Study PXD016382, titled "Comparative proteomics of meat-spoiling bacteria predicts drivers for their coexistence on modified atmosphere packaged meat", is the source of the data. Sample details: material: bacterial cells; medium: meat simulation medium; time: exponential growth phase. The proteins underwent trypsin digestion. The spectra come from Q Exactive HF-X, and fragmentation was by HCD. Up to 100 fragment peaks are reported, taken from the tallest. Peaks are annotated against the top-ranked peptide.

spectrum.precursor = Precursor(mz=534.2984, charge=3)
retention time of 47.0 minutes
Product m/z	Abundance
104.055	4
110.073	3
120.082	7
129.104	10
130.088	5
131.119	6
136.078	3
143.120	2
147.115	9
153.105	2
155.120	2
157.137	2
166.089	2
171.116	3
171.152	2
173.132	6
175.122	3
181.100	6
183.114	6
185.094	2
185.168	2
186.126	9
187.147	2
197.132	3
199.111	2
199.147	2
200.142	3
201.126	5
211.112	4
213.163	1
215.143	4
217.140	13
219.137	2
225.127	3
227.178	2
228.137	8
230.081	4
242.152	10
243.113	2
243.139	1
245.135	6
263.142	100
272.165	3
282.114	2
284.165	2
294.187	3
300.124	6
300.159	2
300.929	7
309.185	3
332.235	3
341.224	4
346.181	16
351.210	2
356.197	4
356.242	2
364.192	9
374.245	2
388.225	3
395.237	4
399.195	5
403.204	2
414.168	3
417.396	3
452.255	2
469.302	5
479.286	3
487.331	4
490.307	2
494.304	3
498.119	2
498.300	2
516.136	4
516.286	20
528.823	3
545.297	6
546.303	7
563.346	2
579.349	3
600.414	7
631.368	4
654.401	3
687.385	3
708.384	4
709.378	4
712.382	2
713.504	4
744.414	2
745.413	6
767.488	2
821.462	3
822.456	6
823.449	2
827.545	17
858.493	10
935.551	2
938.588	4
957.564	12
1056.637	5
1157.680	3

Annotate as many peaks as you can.
| m/z | ion |
|---|---|
| 957.564 | y8 |
| 858.493 | y7 |
| 129.104 | y1-H2O |
| 147.115 | y1 |
| 228.137 | b2 |
| 120.082 | imm F |
| 745.413 | y6 |
| 545.297 | b10-H2O++ |
| 1056.637 | y9 |
| 130.088 | y1-NH3 |
| 211.112 | b2-NH3 |
| 631.368 | y5 |
| 395.237 | y3 |
| 294.187 | y2 |
| 579.349 | y10++ |
| 687.385 | y12++ |
| 110.073 | imm H |
| 479.286 | y8++ |
| 200.142 | a2 |
| 494.304 | y4 |
| 528.823 | y9++ |
| 1157.680 | y10 |
| 744.414 | y13++ |

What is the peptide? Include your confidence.
LNDTTVVLNHVTFK [90%]

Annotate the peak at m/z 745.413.
The peak at m/z 745.413 is assigned to y6, which represents the last 6 residues (NHVTFK), charge 1+.

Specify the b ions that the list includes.
b2.